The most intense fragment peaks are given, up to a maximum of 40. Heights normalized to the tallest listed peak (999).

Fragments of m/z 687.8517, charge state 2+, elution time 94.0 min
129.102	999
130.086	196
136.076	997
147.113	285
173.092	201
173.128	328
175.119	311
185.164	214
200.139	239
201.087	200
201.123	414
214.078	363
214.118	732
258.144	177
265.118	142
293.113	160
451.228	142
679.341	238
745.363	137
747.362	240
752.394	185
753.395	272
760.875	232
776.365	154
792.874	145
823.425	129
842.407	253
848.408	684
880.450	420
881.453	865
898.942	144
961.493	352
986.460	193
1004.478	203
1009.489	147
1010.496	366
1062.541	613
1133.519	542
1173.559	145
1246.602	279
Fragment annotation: 147.113 is y1 +K, 776.365 is y6, 1004.478 is y8 +DI, 1133.519 is y9 +E, 1246.602 is y10 +L, 986.460 is b8, 129.102 is y1-H2O, 130.086 is y1-NH3, 258.144 is y2-H2O, 679.341 is prec-NH3++
ID: KLEDIEEELEK (prob. 0.99)
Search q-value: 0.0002

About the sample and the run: The sample: organism: microbial mat metagenome (Epsilon- and Gammaproteobacteria); material: filamentous microbial biofilm; setting: shallow-water marine gas vent, about 3 m depth; extract: total protein, Laemmli buffer and urea, in-gel trypsin digest; method: label-free nanoLC-MS/MS, C18, Q Exactive HF, data-dependent acquisition. For digestion, trypsin was used.